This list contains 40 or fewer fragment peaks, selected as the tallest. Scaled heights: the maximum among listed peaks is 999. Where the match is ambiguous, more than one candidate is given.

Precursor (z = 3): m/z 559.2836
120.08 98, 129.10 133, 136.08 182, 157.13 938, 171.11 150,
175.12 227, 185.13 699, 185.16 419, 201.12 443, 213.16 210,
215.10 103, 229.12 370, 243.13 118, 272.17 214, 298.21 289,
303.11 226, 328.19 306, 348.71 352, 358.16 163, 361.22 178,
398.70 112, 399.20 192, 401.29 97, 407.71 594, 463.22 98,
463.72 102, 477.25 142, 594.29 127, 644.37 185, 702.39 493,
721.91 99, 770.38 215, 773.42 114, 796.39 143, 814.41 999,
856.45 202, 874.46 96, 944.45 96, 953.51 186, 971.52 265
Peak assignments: 175.12 y1+ | 401.29 y3+ | 644.37 y5+ | 773.42 y6+ | 874.46 y7+ | 971.52 y8+ | 171.11 b2+ | 856.45 y7-H2O+ | 953.51 y8-H2O+ | 477.25 y8-H2O++ | 136.08 imm. Y
Best candidate: IGAGDYQPTEQDILR
Estimated probability: 0.99
PTMs: none
Formula: C72H114N20O26
Theoretical neutral mass: 1674.8213 Da
Matched intensity: 18%
Residues whose order the peaks leave open: I1-G2, A3-Q7, Q11-D12

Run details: Species: Mus musculus. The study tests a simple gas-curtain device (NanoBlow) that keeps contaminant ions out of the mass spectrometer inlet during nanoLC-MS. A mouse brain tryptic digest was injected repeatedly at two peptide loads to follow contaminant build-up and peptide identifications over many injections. Conditions of this sample: material: brain tryptic digest; dose: 100 ng peptide injected. The digest was prepared with trypsin. Peptides were fragmented with HCD and the spectra were recorded on Q Exactive.